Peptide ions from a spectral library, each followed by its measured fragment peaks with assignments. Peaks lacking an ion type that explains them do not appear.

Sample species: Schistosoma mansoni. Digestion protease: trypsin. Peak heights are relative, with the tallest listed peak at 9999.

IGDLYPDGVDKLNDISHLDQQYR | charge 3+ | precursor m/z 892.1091
185.091|258 = internal-PD-CO
201.123|818 = internal-IS
213.087|732 = internal-PD
225.098|334 = internal-SH
229.117|377 = internal-DL
244.129|591 = internal-DK
249.159|1081 = internal-LY-CO
258.144|408 = a3
270.108|1118 = internal-PDG
277.153|825 = internal-LY
286.139|7592 = b3
338.182|521 = y2
369.176|805 = internal-PDGV
371.229|1946 = a4
399.224|627 = b4
403.199|392 = y6-NH3++
449.203|1546 = internal-GDLY
466.244|434 = y3
484.203|1573 = internal-PDGVD
534.295|640 = a5
562.288|377 = b5
576.290|264 = y4-H2O
577.274|431 = y4-NH3
594.299|4899 = y4
612.300|967 = internal-PDGVDK
709.324|2424 = y5
742.377|402 = y12-H2O++
822.409|2829 = y6
872.934|607 = y14++
942.468|638 = y16-NH3++
959.465|3132 = y7
1029.485|577 = y8-NH3
1046.500|5449 = y8
1048.511|497 = y18-NH3++
1159.587|3332 = y9
1274.607|1941 = y10
1371.629|823 = y11-NH3
1388.656|5200 = y11
1484.705|290 = y12-NH3
1501.742|2673 = y12
1629.847|2558 = y13
1744.882|373 = y14
1900.953|3200 = y16
1998.953|577 = y17-NH3
2096.015|1871 = y18-NH3
2113.022|9999 = y18
2276.109|640 = y19
Est. probability: 99%

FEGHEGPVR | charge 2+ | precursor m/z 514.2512
72.081|2080 = immonium V
84.045|931 = immonium E-H2O
102.055|1150 = immonium E
110.071|9999 = immonium H
120.081|8774 = immonium F
158.092|1038 = y1-NH3
167.093|1647 = internal-GH-CO
169.133|589 = internal-PV-CO
175.119|4506 = y1
195.088|2206 = internal-GH
197.128|462 = internal-PV
249.122|2693 = a2
267.109|578 = internal-HE
277.117|907 = b2
306.119|837 = internal-EGH-H2O
324.130|1268 = internal-EGH
354.213|298 = y3-NH3
371.239|521 = y3
411.235|599 = y4-NH3
428.260|5991 = y4
443.201|745 = a4
471.194|265 = b4
539.294|494 = y5-H2O
557.304|4599 = y5
694.364|3896 = y6
751.384|5869 = y7
862.415|1197 = y8-H2O
880.423|1648 = y8
Est. probability: 99%